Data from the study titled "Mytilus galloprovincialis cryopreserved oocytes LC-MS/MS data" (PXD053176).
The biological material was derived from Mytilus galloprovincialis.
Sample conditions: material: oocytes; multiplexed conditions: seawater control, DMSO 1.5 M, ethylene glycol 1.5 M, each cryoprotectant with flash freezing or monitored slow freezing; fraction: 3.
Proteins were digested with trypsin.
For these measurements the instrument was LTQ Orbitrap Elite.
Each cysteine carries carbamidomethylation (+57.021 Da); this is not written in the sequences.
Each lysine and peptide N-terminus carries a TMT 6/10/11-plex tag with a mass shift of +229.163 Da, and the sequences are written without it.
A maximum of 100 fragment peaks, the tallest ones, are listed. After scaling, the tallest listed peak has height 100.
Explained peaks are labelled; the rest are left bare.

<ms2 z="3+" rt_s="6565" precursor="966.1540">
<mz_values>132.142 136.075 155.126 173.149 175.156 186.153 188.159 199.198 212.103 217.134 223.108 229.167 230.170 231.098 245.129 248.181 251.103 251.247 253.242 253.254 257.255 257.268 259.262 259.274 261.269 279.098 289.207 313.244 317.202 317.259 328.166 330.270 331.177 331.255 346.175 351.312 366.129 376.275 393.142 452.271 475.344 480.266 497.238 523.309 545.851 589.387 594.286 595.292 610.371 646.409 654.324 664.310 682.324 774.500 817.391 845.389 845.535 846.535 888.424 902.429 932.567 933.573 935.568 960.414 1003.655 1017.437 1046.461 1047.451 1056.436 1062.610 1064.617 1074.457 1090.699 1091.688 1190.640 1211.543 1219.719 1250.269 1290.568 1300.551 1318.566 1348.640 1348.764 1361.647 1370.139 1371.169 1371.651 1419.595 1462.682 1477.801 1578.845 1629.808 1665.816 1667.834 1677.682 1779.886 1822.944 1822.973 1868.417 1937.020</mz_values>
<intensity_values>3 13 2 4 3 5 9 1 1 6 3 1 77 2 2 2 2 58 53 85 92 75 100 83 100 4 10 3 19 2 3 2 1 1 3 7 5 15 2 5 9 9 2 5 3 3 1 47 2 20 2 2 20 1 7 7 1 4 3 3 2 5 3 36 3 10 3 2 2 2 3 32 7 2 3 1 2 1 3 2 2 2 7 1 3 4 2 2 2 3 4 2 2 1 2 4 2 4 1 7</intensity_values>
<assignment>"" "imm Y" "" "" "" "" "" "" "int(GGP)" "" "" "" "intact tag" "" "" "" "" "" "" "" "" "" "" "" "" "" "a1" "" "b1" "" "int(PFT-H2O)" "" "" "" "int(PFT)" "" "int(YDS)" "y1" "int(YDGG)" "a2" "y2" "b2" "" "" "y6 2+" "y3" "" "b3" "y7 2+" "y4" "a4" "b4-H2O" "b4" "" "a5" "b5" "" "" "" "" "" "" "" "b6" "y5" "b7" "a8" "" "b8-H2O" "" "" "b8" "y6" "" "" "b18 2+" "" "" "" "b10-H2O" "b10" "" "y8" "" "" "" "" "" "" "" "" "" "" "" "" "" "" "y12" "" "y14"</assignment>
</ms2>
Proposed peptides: {"SYDSYDGGPFTEEESKGNVK": "almost certain"}
Calculated mass: 2895.4383 Da | Explained intensity: 33% | Precursor neutral mass: 2895.440 Da